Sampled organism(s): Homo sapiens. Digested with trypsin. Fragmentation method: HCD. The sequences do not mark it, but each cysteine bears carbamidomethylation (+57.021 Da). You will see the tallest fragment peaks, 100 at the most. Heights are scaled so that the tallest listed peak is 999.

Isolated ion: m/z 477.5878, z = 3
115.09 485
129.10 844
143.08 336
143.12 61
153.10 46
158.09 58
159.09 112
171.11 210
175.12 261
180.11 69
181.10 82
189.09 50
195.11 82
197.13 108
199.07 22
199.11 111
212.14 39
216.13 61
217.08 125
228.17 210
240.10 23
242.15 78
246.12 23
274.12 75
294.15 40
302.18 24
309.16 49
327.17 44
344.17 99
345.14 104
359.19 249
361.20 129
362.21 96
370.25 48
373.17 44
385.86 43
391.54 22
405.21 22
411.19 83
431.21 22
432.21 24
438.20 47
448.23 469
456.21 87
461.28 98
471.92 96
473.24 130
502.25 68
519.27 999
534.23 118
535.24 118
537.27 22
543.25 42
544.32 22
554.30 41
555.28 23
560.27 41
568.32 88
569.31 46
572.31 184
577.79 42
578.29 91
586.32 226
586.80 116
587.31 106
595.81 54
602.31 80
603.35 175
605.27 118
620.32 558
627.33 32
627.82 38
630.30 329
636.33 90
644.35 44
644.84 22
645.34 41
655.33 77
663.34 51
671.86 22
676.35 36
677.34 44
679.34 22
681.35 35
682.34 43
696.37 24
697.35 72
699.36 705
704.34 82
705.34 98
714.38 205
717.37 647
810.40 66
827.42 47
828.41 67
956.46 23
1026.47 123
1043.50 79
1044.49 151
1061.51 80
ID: AAVKSEQPTASWR
Assignment confidence: very strong, 99%
Mods: none; Calculated mass: 1429.7314 Da; Share of listed intensity explained: 63%; Backbone bonds with an ion: 10 of 12; Source protein: B-cell differentiation antigen CD72 (CD72, P21854)
Matched peaks:
- 115.09: a2
- 143.08: b2
- 143.12: internal AV-CO
- 158.09: y1-NH3
- 159.09: imm W
- 171.11: internal AV
- 175.12: y1
- 181.10: internal PT-H2O
- 189.09: internal SE-CO
- 199.07: internal SE-H2O
- 199.11: internal PT
- 216.13: internal KS
- 217.08: internal SE
- 228.17: internal VK
- 242.15: b3
- 246.12: internal SW-CO
- 274.12: internal SW
- 309.16: internal QPT-H2O
- 327.17: internal QPT
- 344.17: y2-NH3
- 345.14: internal SEQ
- 359.19: y6(2+)
- 361.20: y2
- 370.25: b4
- 431.21: y3-NH3
- 448.23: y3
- 456.21: internal EQPT
- 473.24: internal KSEQ
- 519.27: y4
- 543.25: internal PTASW
- 568.32: b6-H2O
- 586.32: b6
- 602.31: y5-H2O
- 620.32: y5
- 636.33: y11-NH3(2+)
- 644.84: y11(2+)
- 696.37: b7-H2O
- 697.35: b7-NH3
- 699.36: y6-H2O
- 714.38: b7
- 717.37: y6
- 827.42: y7-H2O
- 956.46: y8-H2O
- 1043.50: y9-H2O
- 1061.51: y9